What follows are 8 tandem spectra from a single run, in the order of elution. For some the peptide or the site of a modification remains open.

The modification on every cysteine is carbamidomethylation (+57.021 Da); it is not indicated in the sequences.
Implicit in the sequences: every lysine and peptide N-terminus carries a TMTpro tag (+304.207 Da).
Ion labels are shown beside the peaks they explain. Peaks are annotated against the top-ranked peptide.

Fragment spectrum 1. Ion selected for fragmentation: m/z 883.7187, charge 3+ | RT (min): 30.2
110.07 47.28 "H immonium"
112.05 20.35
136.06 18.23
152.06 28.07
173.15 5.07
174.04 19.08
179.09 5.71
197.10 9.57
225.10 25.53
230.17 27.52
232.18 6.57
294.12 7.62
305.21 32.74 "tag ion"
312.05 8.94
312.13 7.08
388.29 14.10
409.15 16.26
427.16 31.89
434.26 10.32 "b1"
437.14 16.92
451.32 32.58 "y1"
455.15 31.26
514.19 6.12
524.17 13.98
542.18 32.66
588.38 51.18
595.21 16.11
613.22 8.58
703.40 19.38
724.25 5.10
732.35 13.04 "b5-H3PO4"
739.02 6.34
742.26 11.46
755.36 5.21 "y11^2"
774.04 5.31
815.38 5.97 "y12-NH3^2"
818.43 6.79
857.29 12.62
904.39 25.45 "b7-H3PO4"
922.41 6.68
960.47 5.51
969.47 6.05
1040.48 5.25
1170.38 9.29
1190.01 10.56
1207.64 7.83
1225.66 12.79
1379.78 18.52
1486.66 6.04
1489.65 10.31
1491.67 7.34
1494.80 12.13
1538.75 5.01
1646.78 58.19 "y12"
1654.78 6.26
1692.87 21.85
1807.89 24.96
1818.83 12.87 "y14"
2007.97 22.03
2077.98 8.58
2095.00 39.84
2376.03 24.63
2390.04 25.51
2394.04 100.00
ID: EGGS[+79.9663]DGDHPEREGGEGCSK via the M+1 peak (possible) / EGGSDGDHPEREGGEGCS[+79.9663]K via the M+1 peak (unlikely)

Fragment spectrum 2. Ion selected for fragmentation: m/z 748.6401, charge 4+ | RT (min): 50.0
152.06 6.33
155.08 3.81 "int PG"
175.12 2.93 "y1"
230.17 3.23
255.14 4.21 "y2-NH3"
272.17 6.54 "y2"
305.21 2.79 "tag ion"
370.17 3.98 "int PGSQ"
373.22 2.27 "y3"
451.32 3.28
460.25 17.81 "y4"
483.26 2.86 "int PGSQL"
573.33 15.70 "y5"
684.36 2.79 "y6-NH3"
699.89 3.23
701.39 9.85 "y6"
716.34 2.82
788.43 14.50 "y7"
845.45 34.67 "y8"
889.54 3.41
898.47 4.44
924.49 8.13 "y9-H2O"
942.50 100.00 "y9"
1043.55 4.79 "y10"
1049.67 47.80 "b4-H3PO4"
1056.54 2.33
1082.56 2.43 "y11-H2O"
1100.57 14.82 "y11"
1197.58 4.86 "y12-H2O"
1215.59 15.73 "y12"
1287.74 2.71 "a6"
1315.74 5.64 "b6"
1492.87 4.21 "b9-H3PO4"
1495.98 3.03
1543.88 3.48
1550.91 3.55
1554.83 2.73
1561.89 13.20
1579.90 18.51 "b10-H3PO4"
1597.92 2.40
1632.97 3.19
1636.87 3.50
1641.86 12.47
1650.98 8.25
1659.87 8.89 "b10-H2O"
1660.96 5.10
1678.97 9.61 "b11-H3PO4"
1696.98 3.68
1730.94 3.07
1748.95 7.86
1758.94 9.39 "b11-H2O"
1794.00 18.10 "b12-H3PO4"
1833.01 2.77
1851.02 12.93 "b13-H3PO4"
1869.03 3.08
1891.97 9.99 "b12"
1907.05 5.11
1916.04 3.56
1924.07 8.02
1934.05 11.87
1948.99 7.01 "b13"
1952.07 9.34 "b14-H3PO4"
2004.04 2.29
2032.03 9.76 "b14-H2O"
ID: RSKS[+79.9663]PASTSSVN[+0.9840]GTPGSQLSTPR (probable)

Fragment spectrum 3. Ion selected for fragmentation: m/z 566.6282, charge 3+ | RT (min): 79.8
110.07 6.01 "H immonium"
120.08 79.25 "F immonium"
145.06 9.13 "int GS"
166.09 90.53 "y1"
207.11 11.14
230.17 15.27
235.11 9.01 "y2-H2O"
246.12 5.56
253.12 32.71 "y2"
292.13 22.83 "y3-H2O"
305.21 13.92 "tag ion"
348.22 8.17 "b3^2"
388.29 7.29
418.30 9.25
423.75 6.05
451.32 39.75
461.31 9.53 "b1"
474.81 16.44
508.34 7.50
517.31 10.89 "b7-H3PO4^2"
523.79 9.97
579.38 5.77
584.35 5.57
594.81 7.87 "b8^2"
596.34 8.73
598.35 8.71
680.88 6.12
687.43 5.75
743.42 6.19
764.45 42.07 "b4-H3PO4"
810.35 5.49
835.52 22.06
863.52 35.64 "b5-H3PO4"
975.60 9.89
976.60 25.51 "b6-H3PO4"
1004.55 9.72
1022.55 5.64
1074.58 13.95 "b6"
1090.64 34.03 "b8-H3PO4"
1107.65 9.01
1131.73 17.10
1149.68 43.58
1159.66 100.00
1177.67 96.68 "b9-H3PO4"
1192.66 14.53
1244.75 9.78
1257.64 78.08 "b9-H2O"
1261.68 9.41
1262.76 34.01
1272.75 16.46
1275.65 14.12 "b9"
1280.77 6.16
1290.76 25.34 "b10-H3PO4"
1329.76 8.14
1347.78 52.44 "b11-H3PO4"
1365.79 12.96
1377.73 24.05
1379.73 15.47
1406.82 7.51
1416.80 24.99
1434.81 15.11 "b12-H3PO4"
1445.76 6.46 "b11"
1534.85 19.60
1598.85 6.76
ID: RPHS[+79.9663]VIGGSLGSF (confident)

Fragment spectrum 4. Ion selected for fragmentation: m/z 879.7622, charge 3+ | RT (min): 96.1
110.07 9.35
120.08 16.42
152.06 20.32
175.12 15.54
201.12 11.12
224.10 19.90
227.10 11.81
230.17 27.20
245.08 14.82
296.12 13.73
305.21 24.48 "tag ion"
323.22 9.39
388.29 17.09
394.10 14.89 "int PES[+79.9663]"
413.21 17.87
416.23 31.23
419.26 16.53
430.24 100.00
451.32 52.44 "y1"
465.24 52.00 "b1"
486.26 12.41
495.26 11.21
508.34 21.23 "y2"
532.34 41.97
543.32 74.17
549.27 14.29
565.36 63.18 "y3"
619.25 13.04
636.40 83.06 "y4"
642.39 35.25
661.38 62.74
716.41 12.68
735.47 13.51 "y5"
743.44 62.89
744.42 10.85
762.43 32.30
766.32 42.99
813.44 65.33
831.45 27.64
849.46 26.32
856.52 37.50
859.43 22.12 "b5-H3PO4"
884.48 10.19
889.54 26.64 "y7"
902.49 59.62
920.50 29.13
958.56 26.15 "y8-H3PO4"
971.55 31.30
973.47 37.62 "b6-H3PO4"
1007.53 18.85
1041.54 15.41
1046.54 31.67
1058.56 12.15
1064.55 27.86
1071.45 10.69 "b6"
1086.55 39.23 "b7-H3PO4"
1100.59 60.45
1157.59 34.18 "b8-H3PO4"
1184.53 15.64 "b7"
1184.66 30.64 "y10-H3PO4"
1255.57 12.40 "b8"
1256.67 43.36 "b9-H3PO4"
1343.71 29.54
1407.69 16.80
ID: CPS[+79.9663]LDNLAVPES[+79.9663]PGVAGGK via the M+1 peak (confident)

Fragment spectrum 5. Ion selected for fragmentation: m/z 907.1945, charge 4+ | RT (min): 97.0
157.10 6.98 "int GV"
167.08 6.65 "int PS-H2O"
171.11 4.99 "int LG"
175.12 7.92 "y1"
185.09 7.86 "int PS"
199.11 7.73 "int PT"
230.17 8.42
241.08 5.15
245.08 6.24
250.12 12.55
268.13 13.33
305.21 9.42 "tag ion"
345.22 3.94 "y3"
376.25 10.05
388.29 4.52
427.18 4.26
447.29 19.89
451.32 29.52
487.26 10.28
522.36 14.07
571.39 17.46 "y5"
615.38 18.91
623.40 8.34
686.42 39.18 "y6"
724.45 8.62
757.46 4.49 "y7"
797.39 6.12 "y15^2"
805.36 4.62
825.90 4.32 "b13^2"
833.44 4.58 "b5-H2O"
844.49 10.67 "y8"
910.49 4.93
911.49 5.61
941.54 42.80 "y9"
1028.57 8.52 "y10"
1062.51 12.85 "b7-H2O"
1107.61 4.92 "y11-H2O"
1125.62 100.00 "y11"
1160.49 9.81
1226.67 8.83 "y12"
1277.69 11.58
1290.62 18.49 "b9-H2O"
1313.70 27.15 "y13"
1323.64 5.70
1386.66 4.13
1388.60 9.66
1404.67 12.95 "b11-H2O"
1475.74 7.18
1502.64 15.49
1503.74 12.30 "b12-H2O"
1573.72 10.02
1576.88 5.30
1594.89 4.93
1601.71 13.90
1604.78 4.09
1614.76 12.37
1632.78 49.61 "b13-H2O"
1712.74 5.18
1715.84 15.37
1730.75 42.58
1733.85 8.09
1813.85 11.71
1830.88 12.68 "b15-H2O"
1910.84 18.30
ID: RDTSSNDIN[+0.9840]GGVEPTPST[+79.9663]VSTPSPSADLLGLR (likely) / RDTSSN[+0.9840]DINGGVEPTPST[+79.9663]VSTPSPSADLLGLR (unlikely)

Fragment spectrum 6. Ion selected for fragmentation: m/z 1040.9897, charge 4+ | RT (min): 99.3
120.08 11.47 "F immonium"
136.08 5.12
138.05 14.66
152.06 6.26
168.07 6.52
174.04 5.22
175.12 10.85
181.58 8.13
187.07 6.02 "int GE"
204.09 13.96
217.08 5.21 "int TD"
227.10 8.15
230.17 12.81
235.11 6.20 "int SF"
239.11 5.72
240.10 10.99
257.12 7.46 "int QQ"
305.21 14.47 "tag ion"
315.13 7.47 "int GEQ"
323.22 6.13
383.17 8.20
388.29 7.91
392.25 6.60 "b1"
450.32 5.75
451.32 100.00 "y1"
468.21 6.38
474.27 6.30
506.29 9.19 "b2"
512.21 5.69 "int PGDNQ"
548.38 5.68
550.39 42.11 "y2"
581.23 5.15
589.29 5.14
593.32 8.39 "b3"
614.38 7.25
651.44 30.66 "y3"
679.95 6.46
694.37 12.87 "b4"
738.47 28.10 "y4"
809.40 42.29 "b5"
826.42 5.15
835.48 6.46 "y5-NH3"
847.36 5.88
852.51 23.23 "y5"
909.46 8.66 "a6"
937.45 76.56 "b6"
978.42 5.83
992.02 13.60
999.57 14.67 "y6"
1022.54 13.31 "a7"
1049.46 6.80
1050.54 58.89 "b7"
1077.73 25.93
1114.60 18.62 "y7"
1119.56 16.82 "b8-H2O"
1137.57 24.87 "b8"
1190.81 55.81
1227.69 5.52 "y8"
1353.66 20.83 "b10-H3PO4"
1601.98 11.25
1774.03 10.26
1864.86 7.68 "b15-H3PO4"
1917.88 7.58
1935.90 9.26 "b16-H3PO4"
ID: SNSTDQISFS[+79.9663]PGDNQAQ[+0.9840]SEIGEQQLDFNSTVK (unlikely) / SNSTDQISFS[+79.9663]PGDNQAQSEIGEQ[+0.9840]QLDFNSTVK (unlikely) / SNSTDQISFS[+79.9663]PGDNQAQSEIGEQQ[+0.9840]LDFNSTVK (unlikely) / SNSTDQISFS[+79.9663]PGDN[+0.9840]QAQSEIGEQQLDFNSTVK (unlikely)

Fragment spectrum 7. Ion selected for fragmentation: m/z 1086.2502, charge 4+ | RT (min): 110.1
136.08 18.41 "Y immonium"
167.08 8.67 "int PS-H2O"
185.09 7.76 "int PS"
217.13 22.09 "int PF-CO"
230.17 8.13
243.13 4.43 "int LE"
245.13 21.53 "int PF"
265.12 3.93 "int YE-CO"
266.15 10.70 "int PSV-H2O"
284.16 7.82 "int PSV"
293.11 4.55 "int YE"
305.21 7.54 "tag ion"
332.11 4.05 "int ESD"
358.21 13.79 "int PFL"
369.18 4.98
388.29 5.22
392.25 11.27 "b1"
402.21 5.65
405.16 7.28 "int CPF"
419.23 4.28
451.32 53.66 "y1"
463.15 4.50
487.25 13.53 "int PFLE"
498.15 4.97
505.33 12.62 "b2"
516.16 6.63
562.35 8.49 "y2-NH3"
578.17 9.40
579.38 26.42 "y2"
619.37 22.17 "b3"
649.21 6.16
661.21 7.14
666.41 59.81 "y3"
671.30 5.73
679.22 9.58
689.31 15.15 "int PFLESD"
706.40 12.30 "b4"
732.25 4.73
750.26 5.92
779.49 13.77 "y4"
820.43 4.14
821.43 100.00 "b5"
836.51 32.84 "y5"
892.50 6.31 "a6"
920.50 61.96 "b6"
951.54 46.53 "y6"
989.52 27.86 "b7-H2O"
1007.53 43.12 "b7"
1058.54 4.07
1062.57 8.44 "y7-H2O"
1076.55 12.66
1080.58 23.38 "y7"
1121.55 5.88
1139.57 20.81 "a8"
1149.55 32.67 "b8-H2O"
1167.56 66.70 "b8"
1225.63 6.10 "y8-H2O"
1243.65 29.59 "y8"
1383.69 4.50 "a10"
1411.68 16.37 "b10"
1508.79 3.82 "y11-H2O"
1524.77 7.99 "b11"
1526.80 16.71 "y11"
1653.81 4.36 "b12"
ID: SLNSDVSCPFLESDLAY[+79.9663]SDDDTPSVYEN[+0.9840]GLSQK (probable)

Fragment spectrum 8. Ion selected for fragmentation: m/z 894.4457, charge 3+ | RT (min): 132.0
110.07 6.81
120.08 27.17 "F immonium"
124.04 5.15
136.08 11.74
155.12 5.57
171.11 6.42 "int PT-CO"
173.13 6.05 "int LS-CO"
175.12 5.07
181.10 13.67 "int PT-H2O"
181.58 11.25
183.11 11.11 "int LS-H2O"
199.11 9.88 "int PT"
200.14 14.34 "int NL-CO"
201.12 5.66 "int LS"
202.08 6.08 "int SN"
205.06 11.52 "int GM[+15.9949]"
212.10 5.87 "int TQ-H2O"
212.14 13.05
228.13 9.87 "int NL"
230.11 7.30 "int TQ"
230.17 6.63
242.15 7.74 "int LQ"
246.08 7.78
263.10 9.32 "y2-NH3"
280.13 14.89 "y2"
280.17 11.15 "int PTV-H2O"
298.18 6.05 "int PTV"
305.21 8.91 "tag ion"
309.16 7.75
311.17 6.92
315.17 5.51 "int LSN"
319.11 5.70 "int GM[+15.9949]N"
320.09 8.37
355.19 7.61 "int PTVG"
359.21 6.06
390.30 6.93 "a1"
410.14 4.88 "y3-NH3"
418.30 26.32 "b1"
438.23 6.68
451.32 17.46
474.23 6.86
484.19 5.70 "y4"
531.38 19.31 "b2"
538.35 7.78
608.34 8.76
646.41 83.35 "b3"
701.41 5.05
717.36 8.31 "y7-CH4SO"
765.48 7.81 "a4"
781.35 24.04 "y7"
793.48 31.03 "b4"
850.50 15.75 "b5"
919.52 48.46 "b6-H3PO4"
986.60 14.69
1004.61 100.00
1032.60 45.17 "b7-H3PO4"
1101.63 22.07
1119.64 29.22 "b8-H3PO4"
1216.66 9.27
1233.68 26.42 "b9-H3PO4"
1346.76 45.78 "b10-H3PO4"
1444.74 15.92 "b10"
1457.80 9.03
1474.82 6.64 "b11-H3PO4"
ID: LLDFGS[+79.9663]LSNLQVTQPTVGM[+15.9949]NF (probable) / LLDFGSLS[+79.9663]NLQVTQPTVGM[+15.9949]NF (unlikely)

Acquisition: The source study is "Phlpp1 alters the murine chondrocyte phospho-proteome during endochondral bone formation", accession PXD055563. Organism of origin: Mus musculus. The sample: material: chondrocytes; extract: phosphopeptide enriched (Fe-NTA); fraction: 02. The proteins were cleaved with trypsin. Acquisition instrument: Orbitrap Fusion Lumos.